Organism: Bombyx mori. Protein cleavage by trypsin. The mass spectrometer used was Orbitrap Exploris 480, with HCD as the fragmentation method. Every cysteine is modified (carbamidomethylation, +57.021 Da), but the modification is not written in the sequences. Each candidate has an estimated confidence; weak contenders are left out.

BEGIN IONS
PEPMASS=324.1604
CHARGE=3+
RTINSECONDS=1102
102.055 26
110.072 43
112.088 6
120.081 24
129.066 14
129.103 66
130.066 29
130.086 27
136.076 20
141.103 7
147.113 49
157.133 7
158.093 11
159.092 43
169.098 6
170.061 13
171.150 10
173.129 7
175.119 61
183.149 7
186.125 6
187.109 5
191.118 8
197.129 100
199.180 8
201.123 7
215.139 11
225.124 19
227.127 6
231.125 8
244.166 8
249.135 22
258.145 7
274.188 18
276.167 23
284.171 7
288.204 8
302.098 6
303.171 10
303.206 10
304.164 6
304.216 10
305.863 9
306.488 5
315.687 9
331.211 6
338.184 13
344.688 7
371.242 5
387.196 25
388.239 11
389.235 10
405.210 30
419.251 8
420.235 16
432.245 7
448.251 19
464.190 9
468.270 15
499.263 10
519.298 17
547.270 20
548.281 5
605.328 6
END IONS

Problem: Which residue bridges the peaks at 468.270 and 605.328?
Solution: Gap of 137.058 observed, consistent with residue mass 137.059 for histidine (H).

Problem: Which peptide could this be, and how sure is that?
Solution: AFM[+15.9949]HHVGR
Conf.: probable, 95%

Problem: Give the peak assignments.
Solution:
  175.119 y1
  331.211 y3
  468.270 y4
  605.328 y5
  303.171 y5^2
  158.093 y1-NH3
  191.118 a2
  110.072 imm H
  112.088 imm R-NH3
  120.081 imm F

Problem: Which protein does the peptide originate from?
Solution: Bm44 (Bm44, Q75RW2), residues 136 to 143.

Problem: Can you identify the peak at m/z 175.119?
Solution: m/z 175.119 is identified as y1, representing the last residue (R), charge 1+.